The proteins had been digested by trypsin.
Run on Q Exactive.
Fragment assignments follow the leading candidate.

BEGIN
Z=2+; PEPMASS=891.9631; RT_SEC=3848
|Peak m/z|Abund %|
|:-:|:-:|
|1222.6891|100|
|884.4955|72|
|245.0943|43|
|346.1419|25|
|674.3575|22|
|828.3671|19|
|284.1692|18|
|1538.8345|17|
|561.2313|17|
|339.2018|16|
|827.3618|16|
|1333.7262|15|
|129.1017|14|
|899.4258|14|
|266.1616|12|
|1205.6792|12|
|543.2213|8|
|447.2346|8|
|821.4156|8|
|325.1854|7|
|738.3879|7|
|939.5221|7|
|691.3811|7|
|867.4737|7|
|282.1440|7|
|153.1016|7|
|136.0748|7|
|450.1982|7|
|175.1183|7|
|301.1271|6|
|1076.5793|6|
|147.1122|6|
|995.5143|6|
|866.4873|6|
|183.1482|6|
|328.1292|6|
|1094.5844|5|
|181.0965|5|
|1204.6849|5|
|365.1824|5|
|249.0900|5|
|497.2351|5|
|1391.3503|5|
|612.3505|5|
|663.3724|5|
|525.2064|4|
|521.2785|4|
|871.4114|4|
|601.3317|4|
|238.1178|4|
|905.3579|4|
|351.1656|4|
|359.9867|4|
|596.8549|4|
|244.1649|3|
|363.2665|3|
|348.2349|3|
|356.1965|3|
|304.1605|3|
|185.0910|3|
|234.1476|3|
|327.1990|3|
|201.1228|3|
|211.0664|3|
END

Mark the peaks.
m/z 147.1122: y1 +K
m/z 284.1692: y2 +H
m/z 447.2346: y3 +Y
m/z 674.3575: y5 +NL
m/z 884.4955: y7 +PI
m/z 1222.6891: y10 +PLQ
m/z 1538.8345: y13 +TSQ
m/z 245.0943: b2 +PM[Oxidation]
m/z 346.1419: b3 +T
m/z 561.2313: b5 +SQ
m/z 899.4258: b8 +PLQ
m/z 129.1017: y1-H2O
m/z 266.1616: y2-H2O
m/z 867.4737: y7-NH3
m/z 1333.7262: y11-NH3
m/z 181.0965: b2-CH4SO
m/z 282.1440: b3-CH4SO
m/z 328.1292: b3-H2O
m/z 497.2351: b5-CH4SO
m/z 543.2213: b5-H2O
m/z 249.0900: internal-M[Oxidation]T
m/z 301.1271: internal-YH
m/z 325.1854: internal-PIN
m/z 339.2018: internal-QPL
m/z 601.3317: internal-PINLY
m/z 738.3879: internal-PINLYH
m/z 136.0748: imm Y

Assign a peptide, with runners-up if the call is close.
PM[Oxidation]TSQPLQPINLYHK - 98%